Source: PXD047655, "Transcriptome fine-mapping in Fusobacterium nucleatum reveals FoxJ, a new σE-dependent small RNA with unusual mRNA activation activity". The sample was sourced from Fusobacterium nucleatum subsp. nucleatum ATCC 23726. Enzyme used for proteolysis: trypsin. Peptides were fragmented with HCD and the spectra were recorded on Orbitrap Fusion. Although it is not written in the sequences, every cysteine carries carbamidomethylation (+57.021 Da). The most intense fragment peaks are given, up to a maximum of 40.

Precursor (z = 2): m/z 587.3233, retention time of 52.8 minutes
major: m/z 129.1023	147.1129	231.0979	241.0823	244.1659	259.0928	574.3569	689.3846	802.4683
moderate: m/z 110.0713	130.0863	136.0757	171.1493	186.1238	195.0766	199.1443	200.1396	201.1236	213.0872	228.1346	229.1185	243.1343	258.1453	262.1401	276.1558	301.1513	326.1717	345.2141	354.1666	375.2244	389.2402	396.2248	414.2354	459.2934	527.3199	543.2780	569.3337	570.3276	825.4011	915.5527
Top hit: EEILDGKIEK (prob. 99%)
Modified residues: none
Chemical formula: C51H88N12O19
Calculated mass: 1172.6289 Da
Matched intensity: 63%
Taxon: Fusobacterium nucleatum
Precursor neutral mass: 1172.632 Da
Peak assignments:
147.1129	y1
276.1558	y2
389.2402	y3
574.3569	y5
689.3846	y6
802.4683	y7
915.5527	y8
259.0928	b2
129.1023	y1-H2O
130.0863	y1-NH3
258.1453	y2-H2O
241.0823	b2-H2O
354.1666	b3-H2O
231.0979	a2
186.1238	int. GK
201.1236	int. LD-CO
229.1185	int. LD
243.1343	int. EI
301.1513	int. DGK
414.2354	int. LDGK